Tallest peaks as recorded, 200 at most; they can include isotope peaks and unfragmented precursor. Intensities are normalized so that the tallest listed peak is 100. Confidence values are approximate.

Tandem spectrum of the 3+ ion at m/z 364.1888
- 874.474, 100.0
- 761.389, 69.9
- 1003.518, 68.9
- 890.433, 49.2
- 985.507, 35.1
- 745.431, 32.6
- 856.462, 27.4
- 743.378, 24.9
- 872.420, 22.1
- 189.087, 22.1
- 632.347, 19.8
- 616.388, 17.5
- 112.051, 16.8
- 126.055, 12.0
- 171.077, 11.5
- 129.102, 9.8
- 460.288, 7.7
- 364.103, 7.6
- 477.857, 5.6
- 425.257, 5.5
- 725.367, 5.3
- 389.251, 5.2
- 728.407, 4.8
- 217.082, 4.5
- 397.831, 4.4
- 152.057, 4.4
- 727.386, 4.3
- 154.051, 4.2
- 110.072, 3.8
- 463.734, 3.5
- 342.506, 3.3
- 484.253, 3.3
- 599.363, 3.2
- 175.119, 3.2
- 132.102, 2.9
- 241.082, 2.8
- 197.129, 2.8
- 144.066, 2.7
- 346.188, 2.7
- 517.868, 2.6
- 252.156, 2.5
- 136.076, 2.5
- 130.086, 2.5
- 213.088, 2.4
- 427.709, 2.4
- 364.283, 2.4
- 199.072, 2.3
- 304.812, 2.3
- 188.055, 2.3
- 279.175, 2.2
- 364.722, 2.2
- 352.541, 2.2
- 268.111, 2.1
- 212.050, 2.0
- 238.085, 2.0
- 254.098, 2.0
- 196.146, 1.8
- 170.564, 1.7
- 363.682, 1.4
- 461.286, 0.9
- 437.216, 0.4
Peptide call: SEEERATRL (confident)
Elemental formula: C43H75N15O18; Theoretical neutral mass: 1089.5415 Da; Intensity explained: 49%; Bond coverage: 7 of 8; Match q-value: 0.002; Protein: Bromodomain-containing protein 3 (BRD3, Q15059); Protein's organism: Homo sapiens; Stretches of unproven order: T7-R8
What each peak is:
ion	m/z
y1	132.102
a2	189.087
b2-H2O	199.072
b2	217.082
y3	389.251
y4	460.288
y5-NH3	599.363
y5	616.388
y6-NH3	728.407
y6	745.431
y7-H2O	856.462
y7	874.474
y8-H2O	985.507
y8	1003.518

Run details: Organism: Homo sapiens. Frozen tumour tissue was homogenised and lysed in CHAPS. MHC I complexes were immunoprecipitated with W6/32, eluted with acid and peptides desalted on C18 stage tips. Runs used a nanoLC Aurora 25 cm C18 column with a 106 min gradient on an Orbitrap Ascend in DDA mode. Experimental condition: material: primary tumor tissue (colon); clinical group: colorectal adenocarcinoma; extract: HLA class I peptides (W6/32 immunoprecipitation). The workflow contained no protease digestion step. Mass spectrometer used: Orbitrap Ascend.